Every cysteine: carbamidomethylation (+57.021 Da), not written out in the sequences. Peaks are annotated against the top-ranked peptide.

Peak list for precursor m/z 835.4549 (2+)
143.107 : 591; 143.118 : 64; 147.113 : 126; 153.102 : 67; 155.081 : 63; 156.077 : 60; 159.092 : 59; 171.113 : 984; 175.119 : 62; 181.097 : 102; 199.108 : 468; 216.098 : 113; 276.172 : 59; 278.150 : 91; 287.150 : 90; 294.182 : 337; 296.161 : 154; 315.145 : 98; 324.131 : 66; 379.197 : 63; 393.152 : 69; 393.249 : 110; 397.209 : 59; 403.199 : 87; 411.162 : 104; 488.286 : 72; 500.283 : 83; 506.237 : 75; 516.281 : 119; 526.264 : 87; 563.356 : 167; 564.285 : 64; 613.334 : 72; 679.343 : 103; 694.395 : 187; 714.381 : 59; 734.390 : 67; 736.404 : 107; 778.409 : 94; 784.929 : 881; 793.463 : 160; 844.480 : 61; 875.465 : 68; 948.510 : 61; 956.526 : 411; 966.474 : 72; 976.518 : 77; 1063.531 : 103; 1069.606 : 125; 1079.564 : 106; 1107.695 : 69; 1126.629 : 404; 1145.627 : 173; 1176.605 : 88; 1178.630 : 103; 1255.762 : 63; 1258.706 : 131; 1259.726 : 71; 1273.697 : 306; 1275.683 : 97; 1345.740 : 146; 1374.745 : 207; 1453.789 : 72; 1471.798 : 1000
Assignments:
147.113	y1
294.182	y2
393.249	y3
563.356	y5
694.395	y6
793.463	y7
956.526	y8
1069.606	y9
1126.629	y10
1273.697	y11
1374.745	y12
1471.798	y13
736.404	y13++
784.929	y14++
199.108	b2
296.161	b3
397.209	b4
714.381	b7
976.518	b9
276.172	y2-H2O
1453.789	y13-H2O
181.097	b2-H2O
278.150	b3-H2O
379.197	b4-H2O
526.264	b5-H2O
171.113	a2
403.199	int PTFG
516.281	int PTFGI
613.334	int PPTFGI
679.343	int PTFGIY
Candidates, best first:
1) TPPTFGIYVMGLVFK 99%
Modifications: none; Calculated monoisotopic mass: 1668.8949 Da; Precursor mass error: +0.2 ppm; Explained intensity: 68%; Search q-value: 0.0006; Protein match: Phosphoserine aminotransferase (Psat, Q9VAN0); Organism: Drosophila melanogaster; Specificity: one end was not made by the enzyme; Order taken from the database: G11-L12

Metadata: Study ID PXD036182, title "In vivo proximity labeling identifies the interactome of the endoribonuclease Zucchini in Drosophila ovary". This sample is of Drosophila melanogaster origin. Sample conditions: material: ovary; genotype: transgenic Zucchini-TurboID; treatment: bait: Zucchini-TurboID; extract: streptavidin-enriched biotinylated peptides. Digestion: trypsin. Spectra were recorded on Orbitrap Eclipse using HCD fragmentation.